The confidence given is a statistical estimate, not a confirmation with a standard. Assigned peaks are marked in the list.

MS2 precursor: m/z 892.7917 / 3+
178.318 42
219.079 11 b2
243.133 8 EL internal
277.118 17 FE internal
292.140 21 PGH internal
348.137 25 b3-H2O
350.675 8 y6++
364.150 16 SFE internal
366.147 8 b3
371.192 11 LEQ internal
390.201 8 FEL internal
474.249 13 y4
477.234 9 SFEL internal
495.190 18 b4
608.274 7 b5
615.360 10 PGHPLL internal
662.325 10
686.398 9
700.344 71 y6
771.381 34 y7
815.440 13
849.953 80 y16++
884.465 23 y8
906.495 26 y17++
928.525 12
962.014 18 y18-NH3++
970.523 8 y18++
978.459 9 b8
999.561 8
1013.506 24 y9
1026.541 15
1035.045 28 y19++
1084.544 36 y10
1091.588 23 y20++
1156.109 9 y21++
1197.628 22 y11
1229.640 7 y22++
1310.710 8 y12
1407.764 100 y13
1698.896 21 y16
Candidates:
- MSFELEQLPGHPLLAELAPEAMPR: 0.99
Molecular formula: C120H190N30O35S2; Monoisotopic mass: 2675.3451 Da; Precursor error: +3.0 ppm; Explained intensity: 87%; Backbone bonds with an ion: 16 of 23; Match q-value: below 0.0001; Precursor neutral mass: 2675.353 Da; Stretches of unproven order: M1-S2, P9-H11, P19-E20, A21-R24

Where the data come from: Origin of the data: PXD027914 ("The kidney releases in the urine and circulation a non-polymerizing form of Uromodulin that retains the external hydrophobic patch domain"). Peptides were generated by digestion with trypsin. Fragmentation: HCD.